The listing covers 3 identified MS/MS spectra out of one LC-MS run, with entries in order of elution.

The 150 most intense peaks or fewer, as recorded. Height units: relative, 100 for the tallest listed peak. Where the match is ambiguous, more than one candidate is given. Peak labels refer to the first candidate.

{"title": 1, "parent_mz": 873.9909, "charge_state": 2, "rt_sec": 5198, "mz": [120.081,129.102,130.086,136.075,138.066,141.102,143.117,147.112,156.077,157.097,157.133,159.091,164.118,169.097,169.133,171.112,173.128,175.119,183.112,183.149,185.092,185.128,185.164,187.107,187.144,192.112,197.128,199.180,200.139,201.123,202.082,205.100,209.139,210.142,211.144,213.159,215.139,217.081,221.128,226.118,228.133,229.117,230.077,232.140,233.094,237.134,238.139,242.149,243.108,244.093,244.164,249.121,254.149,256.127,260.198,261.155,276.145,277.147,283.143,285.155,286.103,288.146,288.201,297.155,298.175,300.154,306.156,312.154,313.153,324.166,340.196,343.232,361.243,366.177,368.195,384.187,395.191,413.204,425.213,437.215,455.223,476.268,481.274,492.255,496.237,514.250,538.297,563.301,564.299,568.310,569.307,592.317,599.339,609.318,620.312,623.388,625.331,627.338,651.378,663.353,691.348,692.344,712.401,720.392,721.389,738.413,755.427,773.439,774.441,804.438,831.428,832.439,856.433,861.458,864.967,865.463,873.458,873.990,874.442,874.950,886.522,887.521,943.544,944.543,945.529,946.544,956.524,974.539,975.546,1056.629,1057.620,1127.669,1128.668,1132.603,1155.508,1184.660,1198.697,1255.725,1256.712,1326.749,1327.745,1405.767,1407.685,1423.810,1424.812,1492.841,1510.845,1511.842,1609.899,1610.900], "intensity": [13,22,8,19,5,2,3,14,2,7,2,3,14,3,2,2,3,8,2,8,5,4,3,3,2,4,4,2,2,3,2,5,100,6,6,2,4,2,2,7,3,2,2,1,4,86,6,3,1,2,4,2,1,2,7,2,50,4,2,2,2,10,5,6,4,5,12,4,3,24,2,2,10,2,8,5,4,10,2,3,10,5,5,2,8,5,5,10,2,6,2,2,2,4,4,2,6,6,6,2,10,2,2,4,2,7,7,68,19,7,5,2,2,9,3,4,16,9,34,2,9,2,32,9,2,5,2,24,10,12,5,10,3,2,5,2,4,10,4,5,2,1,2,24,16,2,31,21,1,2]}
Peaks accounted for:
ion	m/z
y1 +K	147.112
y2 +L	260.198
y3 +T	361.243
y4 +D	476.268
y5 +S	563.301
y7 +PL	773.439
y8 +L	886.522
y9 +G	943.544
y10 +I	1056.629
y11 +A	1127.669
y12 +A	1198.697
y13 +G	1255.725
y14 +A	1326.749
y15 +P	1423.810
y15 2+	712.401
y16 +S	1510.845
y17 +V	1609.899
b2 +HV	237.134
b3 +S	324.166
b5 +PA	492.255
b7 +GA	620.312
b8 +A	691.348
b9 +I	804.438
b10 +G	861.458
b11 +L	974.539
y1-H2O	129.102
y1-NH3	130.086
y3-H2O	343.232
y7-H2O	755.427
y16-H2O	1492.841
b3-H2O	306.156
b11-H2O	956.524
a2	209.139
a7	592.317
a8	663.353
a11	946.544
prec 2+	873.990
internal PA-CO	141.102
internal IG-CO	143.117
internal SP-CO	157.097
internal AI-CO	157.133
internal PA	169.097
internal IG	171.112
internal LS-CO	173.128
internal LS-H2O	183.112
internal LP-CO	183.149
internal SP	185.092
internal AI	185.128
internal VS	187.107
internal TL-CO	187.144
internal TL-H2O	197.128
internal LS	201.123
internal LP	211.144
internal TL	215.139
internal DT	217.081
internal PAG	226.118
internal AIG	242.149
internal SPA	256.127
internal PAGA	297.155
internal PLS	298.175
internal PAGAA	368.195
internal PLSD	413.204
internal PAGAAI	481.274
internal PLSDT	514.250
internal PLSDTL	627.338
a2 13C	210.142
b2 13C	238.139
y5 13C	564.299
y7 13C	774.441
y8 13C	887.521
y9 13C	944.543
b11 13C	975.546
y11 13C	1128.668
y14 13C	1327.745
y15 13C	1424.812
y16 13C	1511.842
y17 13C	1610.900
Leading candidate: HVSPAGAAIGLPLSDTLK
Confidence: 99%
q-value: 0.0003

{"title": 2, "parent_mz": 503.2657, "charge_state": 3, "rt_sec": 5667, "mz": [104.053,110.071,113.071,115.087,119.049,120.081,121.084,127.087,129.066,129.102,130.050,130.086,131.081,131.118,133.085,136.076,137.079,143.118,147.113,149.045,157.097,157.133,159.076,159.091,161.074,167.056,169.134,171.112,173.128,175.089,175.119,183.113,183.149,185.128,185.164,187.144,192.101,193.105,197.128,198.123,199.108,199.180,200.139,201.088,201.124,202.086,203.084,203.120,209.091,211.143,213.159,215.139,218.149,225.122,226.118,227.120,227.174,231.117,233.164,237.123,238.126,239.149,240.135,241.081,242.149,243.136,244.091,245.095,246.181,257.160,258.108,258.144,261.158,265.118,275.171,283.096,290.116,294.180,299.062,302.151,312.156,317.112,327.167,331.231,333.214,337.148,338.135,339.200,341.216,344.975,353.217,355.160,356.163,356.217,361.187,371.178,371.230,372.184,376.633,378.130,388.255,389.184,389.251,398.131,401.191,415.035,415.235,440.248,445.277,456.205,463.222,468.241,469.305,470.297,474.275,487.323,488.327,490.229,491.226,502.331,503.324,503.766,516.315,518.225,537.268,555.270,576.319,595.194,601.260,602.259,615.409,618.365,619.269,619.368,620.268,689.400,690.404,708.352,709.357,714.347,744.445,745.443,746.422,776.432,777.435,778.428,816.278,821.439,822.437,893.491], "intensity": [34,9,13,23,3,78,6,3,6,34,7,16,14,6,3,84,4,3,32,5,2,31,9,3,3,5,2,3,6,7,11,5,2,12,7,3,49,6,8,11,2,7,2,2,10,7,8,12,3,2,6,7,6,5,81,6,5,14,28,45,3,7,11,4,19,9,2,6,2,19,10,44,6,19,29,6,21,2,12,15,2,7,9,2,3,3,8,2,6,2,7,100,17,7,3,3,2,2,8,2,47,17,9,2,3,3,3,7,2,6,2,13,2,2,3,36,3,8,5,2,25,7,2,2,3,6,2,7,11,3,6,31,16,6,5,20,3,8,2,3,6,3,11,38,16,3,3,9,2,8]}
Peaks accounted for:
ion	m/z
y1 +K	147.113
y2 +Q	275.171
y3 +L	388.255
y4 +V	487.323
y5 +M	618.365
y6 +A	689.400
y7 +S	776.432
b2 +YT	265.118
b4 +PQ	490.229
b5 +E	619.269
y1-H2O	129.102
y1-NH3	130.086
y2-H2O	257.160
y2-NH3	258.144
y3-NH3	371.230
y4-NH3	470.297
b5-H2O	601.260
b6-H2O	714.347
a2	237.123
internal SAM	290.116
internal AMV	302.151
internal TPQ	327.167
internal PQE-H2O	337.148
internal VLQ	341.216
internal PQE	355.160
internal SAMV	389.184
internal AMVL	415.235
internal TPQE	456.205
internal PQEI	468.241
immonium M	104.053
immonium Y	136.076
immonium Y 13C	137.079
a2 13C	238.126
internal PQE 13C	356.163
y4 13C	488.327
b5-H2O 13C	602.259
y5 13C	619.368
b5 13C	620.268
y6 13C	690.404
y7 13C	777.435
Leading candidate: YTPQEISAMVLQK
Confidence: 99%
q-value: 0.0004

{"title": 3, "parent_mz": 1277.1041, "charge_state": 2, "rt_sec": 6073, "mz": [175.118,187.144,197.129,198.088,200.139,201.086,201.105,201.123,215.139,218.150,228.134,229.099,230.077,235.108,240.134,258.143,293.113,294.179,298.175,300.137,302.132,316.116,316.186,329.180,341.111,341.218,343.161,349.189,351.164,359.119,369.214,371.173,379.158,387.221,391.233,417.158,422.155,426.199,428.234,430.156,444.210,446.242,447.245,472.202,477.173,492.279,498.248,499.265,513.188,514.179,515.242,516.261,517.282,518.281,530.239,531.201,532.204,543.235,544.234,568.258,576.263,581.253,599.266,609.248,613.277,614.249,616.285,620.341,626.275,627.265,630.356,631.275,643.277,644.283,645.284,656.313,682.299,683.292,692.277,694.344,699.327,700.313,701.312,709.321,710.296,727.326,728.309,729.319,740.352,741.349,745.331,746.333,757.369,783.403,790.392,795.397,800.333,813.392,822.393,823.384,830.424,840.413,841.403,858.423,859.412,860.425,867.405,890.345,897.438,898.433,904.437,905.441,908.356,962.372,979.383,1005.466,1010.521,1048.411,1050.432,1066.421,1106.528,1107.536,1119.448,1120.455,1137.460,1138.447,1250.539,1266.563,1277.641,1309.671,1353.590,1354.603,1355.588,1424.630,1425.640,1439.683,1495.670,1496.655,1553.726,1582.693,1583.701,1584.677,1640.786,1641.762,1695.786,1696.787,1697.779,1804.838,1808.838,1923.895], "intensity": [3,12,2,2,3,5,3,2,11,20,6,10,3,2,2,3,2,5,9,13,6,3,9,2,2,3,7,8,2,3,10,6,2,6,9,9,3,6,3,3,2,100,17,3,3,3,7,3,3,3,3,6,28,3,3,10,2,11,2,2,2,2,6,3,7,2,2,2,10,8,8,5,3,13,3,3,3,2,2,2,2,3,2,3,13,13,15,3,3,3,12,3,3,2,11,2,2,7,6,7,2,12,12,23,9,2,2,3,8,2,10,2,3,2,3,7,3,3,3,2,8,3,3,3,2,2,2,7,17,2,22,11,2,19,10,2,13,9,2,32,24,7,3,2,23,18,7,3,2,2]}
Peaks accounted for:
ion	m/z
y2 +AK	218.150
y3 +M	349.189
y4 +P	446.242
y5 +A	517.282
y6 +L	630.356
y7 +C(cam)	790.392
y8 +N	904.437
y10 +TT	1106.528
y11 +C(cam)	1266.563
y12 +S	1353.590
y13 +A	1424.630
y14 +A	1495.670
y15 +S	1582.693
y16 +I	1695.786
b2 +TL	215.139
b3 +T	316.186
b4 +A	387.221
b5 +E	516.261
b7 +DN	745.331
b8 +I	858.423
y2-H2O	200.139
y2-NH3	201.123
y4-H2O	428.234
b2-H2O	197.129
b3-H2O	298.175
b4-H2O	369.214
b5-H2O	498.248
b6-H2O	613.277
b7-H2O	727.326
b7-NH3	728.309
b8-H2O	840.413
b8-NH3	841.403
a2	187.144
a8	830.424
internal AE	201.086
internal PM-CO	201.105
internal NI	228.134
internal PM	229.099
internal DN	230.077
internal APM	300.137
internal TAE	302.132
internal AED	316.116
internal EDN-H2O	341.111
internal NII	341.218
internal DNI	343.161
internal EDN	359.119
internal APMA	371.173
internal TAED	417.158
internal AEDN	430.156
internal EDNI	472.202
internal C(cam)TTN	477.173
y4 13C	447.245
y5 13C	518.281
b7-NH3 13C	729.319
b7 13C	746.333
y8 13C	905.441
y10 13C	1107.536
y12 13C	1354.603
y13 13C	1425.640
y15 13C	1583.701
y16 13C	1696.787
y16 13C2	1697.779
Leading candidate: TLTAEDNIISAASC(cam)TTNC(cam)LAPMAK
Confidence: 99%
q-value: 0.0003

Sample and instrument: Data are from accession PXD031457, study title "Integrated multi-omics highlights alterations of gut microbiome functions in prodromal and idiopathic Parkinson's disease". Fecal proteins reduced (DTT), alkylated (iodoacetamide), SP3 bead clean-up, trypsin digestion, two peptide elution fractions; nanoLC on Acclaim PepMap C18 coupled via TriVersa NanoMate to Q Exactive HF, full MS 350-1550 m/z at 120,000 resolution, label-free. Sample details: organism: human gut metagenome; material: feces. Enzyme: trypsin. The spectra were recorded on Q Exactive HF.